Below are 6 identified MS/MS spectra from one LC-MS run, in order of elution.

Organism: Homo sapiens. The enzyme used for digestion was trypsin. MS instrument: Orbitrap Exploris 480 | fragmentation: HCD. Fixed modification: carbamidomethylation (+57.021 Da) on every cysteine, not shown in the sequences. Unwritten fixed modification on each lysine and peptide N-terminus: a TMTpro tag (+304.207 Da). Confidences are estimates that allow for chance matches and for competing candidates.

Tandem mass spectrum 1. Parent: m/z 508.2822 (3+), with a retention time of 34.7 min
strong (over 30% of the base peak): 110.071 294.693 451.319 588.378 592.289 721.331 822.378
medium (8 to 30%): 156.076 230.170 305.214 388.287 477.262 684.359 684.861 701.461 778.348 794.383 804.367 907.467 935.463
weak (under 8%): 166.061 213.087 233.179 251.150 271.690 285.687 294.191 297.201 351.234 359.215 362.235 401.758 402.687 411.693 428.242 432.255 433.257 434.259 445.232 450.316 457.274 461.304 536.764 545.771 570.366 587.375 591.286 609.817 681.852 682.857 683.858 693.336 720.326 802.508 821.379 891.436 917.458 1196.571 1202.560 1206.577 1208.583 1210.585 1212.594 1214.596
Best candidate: GDDETLHK [0.99]
Mass error: -2.4 ppm | Intensity explained: 77% | Source protein: Myosin-10 (MYH10, P35580) | Residues whose order the peaks leave open: none
Marked peaks:
| m/z | ion |
|---|---|
| 110.071 | Imm-H |
| 251.150 | internal LH |
| 294.693 | y(2)(2+) |
| 305.214 | cleaved tag |
| 351.234 | y(3)(2+) |
| 362.235 | b(1) |
| 401.758 | y(4)(2+) |
| 451.319 | y(1) |
| 457.274 | y(5)-H2O(2+) |
| 477.262 | b(2) |
| 536.764 | b(7)(2+) |
| 570.366 | y(2)-H2O |
| 588.378 | y(2) |
| 592.289 | b(3) |
| 693.336 | a(4) |
| 701.461 | y(3) |
| 721.331 | b(4) |
| 794.383 | a(5) |
| 802.508 | y(4) |
| 804.367 | b(5)-H2O |
| 822.378 | b(5) |
| 907.467 | a(6) |
| 917.458 | b(6)-H2O |
| 935.463 | b(6) |

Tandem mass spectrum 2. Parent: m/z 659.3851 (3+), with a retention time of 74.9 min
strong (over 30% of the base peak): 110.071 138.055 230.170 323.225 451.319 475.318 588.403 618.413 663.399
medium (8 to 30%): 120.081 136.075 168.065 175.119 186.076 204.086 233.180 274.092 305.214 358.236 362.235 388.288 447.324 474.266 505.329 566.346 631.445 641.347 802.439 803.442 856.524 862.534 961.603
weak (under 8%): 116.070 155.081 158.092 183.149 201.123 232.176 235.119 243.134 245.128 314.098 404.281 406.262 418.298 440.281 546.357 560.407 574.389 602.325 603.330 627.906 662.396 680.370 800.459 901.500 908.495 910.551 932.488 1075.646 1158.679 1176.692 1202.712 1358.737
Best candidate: TVLPFVNTHPDK [0.99]
Mass error: -2.7 ppm | Intensity explained: 40% | Source protein: Integrin beta-2 (ITGB2, P05107) | Residues whose order the peaks leave open: P4-F5
Marked peaks:
| m/z | ion |
|---|---|
| 110.071 | Imm-H |
| 120.081 | Imm-F |
| 305.214 | cleaved tag |
| 406.262 | b(1) |
| 451.319 | y(1) |
| 505.329 | b(2) |
| 566.346 | y(2) |
| 618.413 | b(3) |
| 663.399 | y(3) |
| 800.459 | y(4) |
| 862.534 | b(5) |
| 901.500 | y(5) |
| 961.603 | b(6) |
| 1075.646 | b(7) |
| 1158.679 | b(8)-H2O |
| 1176.692 | b(8) |
| 1358.737 | y(9) |

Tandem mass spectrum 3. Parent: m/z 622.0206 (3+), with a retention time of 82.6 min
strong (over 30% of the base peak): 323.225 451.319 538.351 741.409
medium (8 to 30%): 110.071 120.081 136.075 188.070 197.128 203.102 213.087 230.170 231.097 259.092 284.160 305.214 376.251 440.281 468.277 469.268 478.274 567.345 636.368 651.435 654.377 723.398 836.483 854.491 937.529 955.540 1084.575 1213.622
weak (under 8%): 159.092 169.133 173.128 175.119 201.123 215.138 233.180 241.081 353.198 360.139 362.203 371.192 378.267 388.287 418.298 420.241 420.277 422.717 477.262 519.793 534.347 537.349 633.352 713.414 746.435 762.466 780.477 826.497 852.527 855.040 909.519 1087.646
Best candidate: YVSSLTEEISK [0.99]
Mass error: -4.6 ppm | Intensity explained: 71% | Source protein: Protein ERGIC-53 (LMAN1, P49257) | Residues whose order the peaks leave open: none
Marked peaks:
| m/z | ion |
|---|---|
| 136.075 | Imm-Y |
| 173.128 | internal SL-CO |
| 197.128 | internal LT-H2O |
| 201.123 | internal SL |
| 203.102 | internal TE-CO |
| 213.087 | internal TE-H2O |
| 215.138 | internal LT |
| 231.097 | internal TE |
| 241.081 | internal EE-H2O |
| 259.092 | internal EE |
| 305.214 | cleaved tag |
| 360.139 | internal TEE |
| 440.281 | a(1) |
| 451.319 | y(1) |
| 468.277 | b(1) |
| 538.351 | y(2) |
| 567.345 | b(2) |
| 636.368 | b(3)-H2O |
| 651.435 | y(3) |
| 654.377 | b(3) |
| 713.414 | a(4) |
| 723.398 | b(4)-H2O |
| 741.409 | b(4) |
| 762.466 | y(4)-H2O |
| 780.477 | y(4) |
| 826.497 | a(5) |
| 836.483 | b(5)-H2O |
| 854.491 | b(5) |
| 909.519 | y(5) |
| 937.529 | b(6)-H2O |
| 955.540 | b(6) |
| 1084.575 | b(7) |
| 1213.622 | b(8) |

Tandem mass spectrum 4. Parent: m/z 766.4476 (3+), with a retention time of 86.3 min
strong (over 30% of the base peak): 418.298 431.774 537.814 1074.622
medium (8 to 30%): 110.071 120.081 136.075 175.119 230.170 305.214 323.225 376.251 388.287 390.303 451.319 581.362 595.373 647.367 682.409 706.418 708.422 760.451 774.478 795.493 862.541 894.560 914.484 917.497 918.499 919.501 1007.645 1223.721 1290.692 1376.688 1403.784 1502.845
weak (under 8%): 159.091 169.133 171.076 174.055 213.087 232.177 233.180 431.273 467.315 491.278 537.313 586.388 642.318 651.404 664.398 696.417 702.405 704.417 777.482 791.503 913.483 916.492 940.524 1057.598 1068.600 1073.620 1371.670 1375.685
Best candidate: LYTLVLTDPDAPSRK [0.99]
Mass error: -3.4 ppm | Intensity explained: 63% | Source protein: Phosphatidylethanolamine-binding protein 1 (PEBP1, P30086) | Residues whose order the peaks leave open: T7-D8, P9-D10, P12-R14
Marked peaks:
| m/z | ion |
|---|---|
| 136.075 | Imm-Y |
| 213.087 | internal DP |
| 305.214 | cleaved tag |
| 390.303 | a(1) |
| 418.298 | b(1) |
| 431.774 | y(5)(2+) |
| 451.319 | y(1) |
| 537.814 | y(7)(2+) |
| 581.362 | b(2) |
| 664.398 | b(3)-H2O |
| 682.409 | b(3) |
| 760.451 | precursor-H2O(3+) |
| 774.478 | y(4)-NH3 |
| 777.482 | b(4)-H2O |
| 791.503 | y(4) |
| 795.493 | b(4) |
| 862.541 | y(5) |
| 894.560 | b(5) |
| 940.524 | y(14)(2+) |
| 1007.645 | b(6) |
| 1057.598 | y(7)-NH3 |
| 1074.622 | y(7) |
| 1223.721 | b(8) |
| 1290.692 | y(9) |
| 1403.784 | y(10) |
| 1502.845 | y(11) |

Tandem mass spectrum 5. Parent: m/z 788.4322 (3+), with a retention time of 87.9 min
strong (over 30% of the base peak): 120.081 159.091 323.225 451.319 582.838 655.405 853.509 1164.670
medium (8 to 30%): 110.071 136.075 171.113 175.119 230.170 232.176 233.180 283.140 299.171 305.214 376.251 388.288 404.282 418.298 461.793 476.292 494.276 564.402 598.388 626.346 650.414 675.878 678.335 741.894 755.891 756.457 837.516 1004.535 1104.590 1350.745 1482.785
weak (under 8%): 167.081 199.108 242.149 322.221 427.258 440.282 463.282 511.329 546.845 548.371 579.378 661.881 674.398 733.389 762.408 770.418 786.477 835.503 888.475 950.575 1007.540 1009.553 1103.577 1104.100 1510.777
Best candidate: RTIQFVDWCPTGFK [0.99]
Mass error: -0.2 ppm | Intensity explained: 52% | Residues whose order the peaks leave open: R1-F5, V6-D7
Marked peaks:
| m/z | ion |
|---|---|
| 120.081 | Imm-F |
| 159.091 | Imm-W |
| 171.113 | internal PT-CO |
| 199.108 | internal PT |
| 242.149 | internal IQ |
| 305.214 | cleaved tag |
| 427.258 | y(5)(2+) |
| 451.319 | y(1) |
| 582.838 | b(7)(2+) |
| 598.388 | y(2) |
| 655.405 | y(3) |
| 675.878 | b(8)(2+) |
| 755.891 | b(9)(2+) |
| 756.457 | y(4) |
| 786.477 | b(4)-NH3 |
| 835.503 | y(5)-H2O |
| 853.509 | y(5) |
| 950.575 | b(5) |
| 1164.670 | b(7) |
| 1350.745 | b(8) |
| 1482.785 | a(9) |
| 1510.777 | b(9) |
Probably mixed in: GDSGGPLVCGGVLEGVVTSGSR, 3+, precursor 788.74. Ions: y(1) 175.119, b(5) 678.335, y(8) 762.408, b(7) 888.475, y(10) 1004.535

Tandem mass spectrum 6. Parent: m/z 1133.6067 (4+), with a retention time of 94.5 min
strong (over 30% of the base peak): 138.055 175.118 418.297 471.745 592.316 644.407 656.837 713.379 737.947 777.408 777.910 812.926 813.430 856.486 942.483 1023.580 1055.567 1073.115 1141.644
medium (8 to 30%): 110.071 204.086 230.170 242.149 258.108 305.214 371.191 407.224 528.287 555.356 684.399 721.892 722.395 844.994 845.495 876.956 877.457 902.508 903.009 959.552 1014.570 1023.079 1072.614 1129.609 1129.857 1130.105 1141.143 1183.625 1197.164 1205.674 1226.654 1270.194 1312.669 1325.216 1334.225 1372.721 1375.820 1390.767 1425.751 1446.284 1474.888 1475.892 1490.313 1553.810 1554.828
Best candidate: LHEEEIQELQAQIQEQHVQIDVDVSKPDLTAALR [0.99]
Mass error: -5.3 ppm | Intensity explained: 79% | Source protein: Vimentin (VIM, P08670) | Residues whose order the peaks leave open: I13-Q16, Q19-I20, V22-D23, S25-K26, P27-D28, L29-L33
Marked peaks:
| m/z | ion |
|---|---|
| 110.071 | Imm-H |
| 175.118 | y(1) |
| 242.149 | internal IQ |
| 258.108 | internal QE |
| 305.214 | cleaved tag |
| 371.191 | internal EIQ |
| 407.224 | b(4)(2+) |
| 418.297 | b(1) |
| 471.745 | b(5)(2+) |
| 528.287 | b(6)(2+) |
| 555.356 | b(2) |
| 592.316 | b(7)(2+) |
| 644.407 | y(6) |
| 656.837 | b(8)(2+) |
| 684.399 | b(3) |
| 713.379 | b(9)(2+) |
| 737.947 | y(11)(2+) |
| 777.408 | b(10)(2+) |
| 777.910 | b(10)(2+)+i |
| 812.926 | b(11)(2+) |
| 813.430 | b(11)(2+)+i |
| 844.994 | y(13)(2+) |
| 845.495 | y(13)(2+)+i |
| 856.486 | y(8) |
| 876.956 | b(12)(2+) |
| 877.457 | b(12)(2+)+i |
| 902.508 | y(14)(2+) |
| 903.009 | y(14)(2+)+i |
| 942.483 | b(5) |
| 1014.570 | y(16)-NH3(2+) |
| 1023.079 | y(16)(2+) |
| 1023.580 | y(16)(2+)+i |
| 1055.567 | b(6) |
| 1072.614 | y(17)(2+) |
| 1073.115 | y(17)(2+)+i |
| 1141.143 | y(18)(2+) |
| 1141.644 | y(18)(2+)+i |
| 1183.625 | b(7) |
| 1312.669 | b(8) |
| 1325.216 | y(21)-NH3(2+) |
| 1375.820 | y(10) |
| 1425.751 | b(9) |
| 1474.888 | y(11) |
| 1475.892 | y(11)+i |
| 1553.810 | b(10) |